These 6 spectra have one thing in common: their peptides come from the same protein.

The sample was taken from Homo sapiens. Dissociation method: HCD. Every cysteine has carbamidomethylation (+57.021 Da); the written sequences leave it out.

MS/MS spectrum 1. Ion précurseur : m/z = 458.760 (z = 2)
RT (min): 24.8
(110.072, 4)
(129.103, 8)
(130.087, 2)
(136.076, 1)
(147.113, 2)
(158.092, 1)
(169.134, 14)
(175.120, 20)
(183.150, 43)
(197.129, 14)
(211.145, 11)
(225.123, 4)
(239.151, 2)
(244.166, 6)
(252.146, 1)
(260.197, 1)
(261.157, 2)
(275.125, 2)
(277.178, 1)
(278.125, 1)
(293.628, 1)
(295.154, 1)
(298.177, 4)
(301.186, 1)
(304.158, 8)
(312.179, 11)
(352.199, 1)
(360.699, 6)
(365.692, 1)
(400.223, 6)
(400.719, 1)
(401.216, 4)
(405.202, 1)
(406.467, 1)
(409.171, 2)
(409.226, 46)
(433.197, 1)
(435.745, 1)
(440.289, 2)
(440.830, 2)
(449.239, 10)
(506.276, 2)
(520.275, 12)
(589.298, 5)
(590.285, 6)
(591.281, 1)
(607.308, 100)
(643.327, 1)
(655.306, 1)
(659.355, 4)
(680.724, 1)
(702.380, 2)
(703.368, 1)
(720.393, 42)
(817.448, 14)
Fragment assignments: y1 (175.120), y2 (312.179), y3 (449.239), y4 (520.275), y5 (607.308), y5(2+) (304.158), y6 (720.393), y6(2+) (360.699), y7 (817.448), y7(2+) (409.226), b2 (197.129), y1-NH3 (158.092), y2-NH3 (295.154), y5-H2O (589.298), y5-NH3 (590.285), y6-H2O (702.380), y6-NH3 (703.368), y7-H2O(2+) (400.223), a2 (169.134), internal PI-CO (183.150), internal PI (211.145), internal HH (275.125), internal PIS (298.177), internal SAHH (433.197), internal PISAH (506.276), immonium H (110.072)
Proposed peptide: VPISAHHR, near certain

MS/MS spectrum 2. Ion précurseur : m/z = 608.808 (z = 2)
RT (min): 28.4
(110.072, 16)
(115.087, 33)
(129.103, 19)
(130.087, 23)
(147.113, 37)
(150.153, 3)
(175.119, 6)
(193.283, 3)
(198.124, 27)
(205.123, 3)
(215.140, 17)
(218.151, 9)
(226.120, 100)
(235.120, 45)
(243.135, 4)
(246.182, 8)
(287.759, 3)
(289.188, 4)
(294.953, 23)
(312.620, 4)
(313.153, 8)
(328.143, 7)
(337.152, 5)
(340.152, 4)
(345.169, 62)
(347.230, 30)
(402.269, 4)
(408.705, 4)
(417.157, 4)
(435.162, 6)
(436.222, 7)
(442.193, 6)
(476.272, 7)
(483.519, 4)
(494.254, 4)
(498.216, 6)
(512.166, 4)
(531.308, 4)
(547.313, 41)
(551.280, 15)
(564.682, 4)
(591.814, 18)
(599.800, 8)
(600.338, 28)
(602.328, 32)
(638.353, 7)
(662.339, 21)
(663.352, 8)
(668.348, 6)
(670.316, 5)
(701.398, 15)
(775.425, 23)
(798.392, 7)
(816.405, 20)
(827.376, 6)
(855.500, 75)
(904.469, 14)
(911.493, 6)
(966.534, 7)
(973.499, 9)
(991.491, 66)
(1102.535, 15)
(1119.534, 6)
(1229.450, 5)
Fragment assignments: y1 (147.113), y2 (246.182), y3 (347.230), y4 (476.272), y5 (547.313), y6 (662.339), y7 (775.425), y8 (904.469), y9 (991.491), b2 (226.120), b3 (313.153), b4 (442.193), b6 (670.316), y1-H2O (129.103), y1-NH3 (130.087), y9-H2O (973.499), y10-NH3 (1102.535), y10-H2O(2+) (551.280), a2 (198.124), precursor-H2O(2+) (599.800), internal EL-CO (215.140), internal EL (243.135)
Proposed peptide: PQSELDAETVK, near certain

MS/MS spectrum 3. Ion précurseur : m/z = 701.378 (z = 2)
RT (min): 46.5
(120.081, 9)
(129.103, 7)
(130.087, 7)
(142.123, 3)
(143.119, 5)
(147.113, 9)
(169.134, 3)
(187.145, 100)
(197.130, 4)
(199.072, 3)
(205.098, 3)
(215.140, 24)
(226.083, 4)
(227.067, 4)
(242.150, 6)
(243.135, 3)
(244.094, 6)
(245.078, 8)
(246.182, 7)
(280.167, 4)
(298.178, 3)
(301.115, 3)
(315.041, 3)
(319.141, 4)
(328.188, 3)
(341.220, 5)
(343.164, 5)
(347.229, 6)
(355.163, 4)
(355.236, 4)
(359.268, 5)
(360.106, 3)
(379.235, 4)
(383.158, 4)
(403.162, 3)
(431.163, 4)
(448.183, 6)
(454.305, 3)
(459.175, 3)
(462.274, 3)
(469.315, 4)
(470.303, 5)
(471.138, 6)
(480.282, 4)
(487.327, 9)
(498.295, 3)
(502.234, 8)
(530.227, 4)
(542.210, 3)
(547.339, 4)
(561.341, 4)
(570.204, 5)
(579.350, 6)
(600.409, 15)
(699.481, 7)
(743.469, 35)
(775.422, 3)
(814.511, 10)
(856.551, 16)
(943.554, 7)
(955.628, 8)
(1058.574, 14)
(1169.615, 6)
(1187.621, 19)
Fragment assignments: y1 (147.113), y2 (246.182), y3 (359.268), y4 (487.327), y5 (600.409), y6 (699.481), y7 (814.511), y8 (943.554), y9 (1058.574), y10 (1187.621), b2 (215.140), y1-H2O (129.103), y1-NH3 (130.087), y4-H2O (469.315), y4-NH3 (470.303), y10-H2O (1169.615), b2-H2O (197.130), a2 (187.145), internal ED-H2O (227.067), internal IQ (242.150), internal LE (243.135), internal ED (245.078), internal DVI (328.188), internal VIQ (341.220), internal IQI (355.236), internal DED (360.106), internal VIQI (454.305), internal DEDV (459.175)
Proposed peptide: TLEDEDVIQIVK, near certain

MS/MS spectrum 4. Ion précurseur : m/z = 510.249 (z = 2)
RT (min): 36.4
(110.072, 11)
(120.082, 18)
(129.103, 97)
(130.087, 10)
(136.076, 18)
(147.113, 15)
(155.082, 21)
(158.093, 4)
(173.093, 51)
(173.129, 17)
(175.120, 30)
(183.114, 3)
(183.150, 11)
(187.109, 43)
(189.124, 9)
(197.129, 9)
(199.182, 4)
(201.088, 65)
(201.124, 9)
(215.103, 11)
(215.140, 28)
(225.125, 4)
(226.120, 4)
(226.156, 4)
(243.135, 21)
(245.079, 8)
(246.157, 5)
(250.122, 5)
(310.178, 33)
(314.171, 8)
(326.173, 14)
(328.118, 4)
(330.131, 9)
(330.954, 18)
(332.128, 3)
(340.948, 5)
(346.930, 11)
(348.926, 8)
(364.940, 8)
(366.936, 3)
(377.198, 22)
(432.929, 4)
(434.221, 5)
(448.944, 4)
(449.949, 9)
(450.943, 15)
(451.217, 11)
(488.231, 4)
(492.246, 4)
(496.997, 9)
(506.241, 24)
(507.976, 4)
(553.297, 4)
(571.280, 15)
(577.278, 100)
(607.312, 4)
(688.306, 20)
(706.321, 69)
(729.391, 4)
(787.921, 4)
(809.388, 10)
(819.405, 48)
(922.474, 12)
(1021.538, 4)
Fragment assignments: y1 (175.120), y2 (246.157), y3 (377.198), y4 (506.241), y5 (577.278), y6 (706.321), y7 (819.405), b2 (201.088), b3 (314.171), y1-NH3 (158.093), y4-H2O (488.231), y6-H2O (688.306), a2 (173.093), internal EI-CO (215.140), internal EI-H2O (225.125), internal EI (243.135), internal EAE (330.131), internal AEM (332.128)
Proposed peptide: AEIEAEMAR, very likely

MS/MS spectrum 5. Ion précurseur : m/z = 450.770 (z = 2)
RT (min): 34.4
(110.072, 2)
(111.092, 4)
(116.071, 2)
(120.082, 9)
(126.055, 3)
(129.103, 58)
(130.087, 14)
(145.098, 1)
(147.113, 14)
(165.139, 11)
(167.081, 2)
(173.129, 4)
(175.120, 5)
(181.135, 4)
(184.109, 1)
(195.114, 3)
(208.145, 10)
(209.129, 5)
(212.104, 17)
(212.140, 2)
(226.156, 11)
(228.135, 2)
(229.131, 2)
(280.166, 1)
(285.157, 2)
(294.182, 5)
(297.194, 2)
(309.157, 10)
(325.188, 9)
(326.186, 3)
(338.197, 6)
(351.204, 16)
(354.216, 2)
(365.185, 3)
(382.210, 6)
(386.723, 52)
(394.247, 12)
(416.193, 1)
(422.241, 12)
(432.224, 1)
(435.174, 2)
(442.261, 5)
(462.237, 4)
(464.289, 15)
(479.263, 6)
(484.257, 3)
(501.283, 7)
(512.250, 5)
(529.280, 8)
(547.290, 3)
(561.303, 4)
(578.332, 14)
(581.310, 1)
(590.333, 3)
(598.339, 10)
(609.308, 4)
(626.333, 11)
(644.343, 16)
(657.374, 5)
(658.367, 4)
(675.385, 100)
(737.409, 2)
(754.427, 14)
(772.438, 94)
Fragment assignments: y1 (147.113), y2 (294.182), y3 (351.204), y4 (464.289), y5 (578.332), y6 (675.385), y6(2+) (338.197), y7 (772.438), y7(2+) (386.723), b2 (226.156), b7 (754.427), y1-H2O (129.103), y1-NH3 (130.087), y5-NH3 (561.303), b2-H2O (208.145), b2-NH3 (209.129), b6-NH3 (590.333), b7-NH3 (737.409), precursor-NH3(2+) (442.261), internal PN-CO (184.109), internal PP (195.114), internal PN (212.104), internal NI (228.135), internal NIG (285.157), internal PPN (309.157), internal PNI (325.188), internal PNIG (382.210), internal PPNI (422.241), internal NIGF (432.224), internal PPNIG (479.263), internal PNIGF (529.280), internal PPNIGF (626.333), immonium F (120.082)
Proposed peptide: KPPNIGFK, near certain

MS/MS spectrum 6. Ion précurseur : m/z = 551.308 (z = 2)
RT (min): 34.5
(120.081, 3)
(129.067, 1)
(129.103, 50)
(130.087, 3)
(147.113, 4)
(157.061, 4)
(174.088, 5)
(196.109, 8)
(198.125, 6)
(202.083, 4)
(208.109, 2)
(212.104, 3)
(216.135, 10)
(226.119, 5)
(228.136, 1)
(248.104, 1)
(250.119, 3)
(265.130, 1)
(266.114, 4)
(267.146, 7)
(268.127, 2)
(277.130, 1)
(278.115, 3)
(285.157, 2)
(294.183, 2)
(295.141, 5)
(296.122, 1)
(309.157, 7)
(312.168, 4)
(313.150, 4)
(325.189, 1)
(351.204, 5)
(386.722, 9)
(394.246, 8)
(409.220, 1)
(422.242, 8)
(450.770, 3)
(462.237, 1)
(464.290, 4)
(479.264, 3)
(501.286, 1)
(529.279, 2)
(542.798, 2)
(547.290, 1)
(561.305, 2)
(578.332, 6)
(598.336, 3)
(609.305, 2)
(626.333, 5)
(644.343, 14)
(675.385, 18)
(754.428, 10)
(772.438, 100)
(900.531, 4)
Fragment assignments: y1 (147.113), y2 (294.183), y3 (351.204), y4 (464.290), y5 (578.332), y6 (675.385), y7 (772.438), y7(2+) (386.722), y8 (900.531), y8(2+) (450.770), b2 (202.083), y1-H2O (129.103), y1-NH3 (130.087), y5-NH3 (561.305), b3-H2O (312.168), b3-NH3 (313.150), b4-H2O (409.220), a2 (174.088), precursor-NH3(2+) (542.798), internal SK-H2O (198.125), internal PN (212.104), internal SK (216.135), internal NI (228.136), internal NIG (285.157), internal PPN (309.157), internal PNI (325.189), internal PPNI (422.242), internal PPNIG (479.264), internal PNIGF (529.279), internal PPNIGF (626.333), immonium F (120.081)
Proposed peptide: NSKPPNIGFK, near certain

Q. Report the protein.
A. Developmentally-regulated GTP-binding protein 1 (DRG1, Q9Y295).

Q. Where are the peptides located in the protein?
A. AEIEAEMAR (9-17), NSKPPNIGFK (173-182), KPPNIGFK (175-182), PQSELDAETVK (196-206), VPISAHHR (268-275), TLEDEDVIQIVK (355-366).

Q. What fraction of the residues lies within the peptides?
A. 50 of its 367 residues (14%).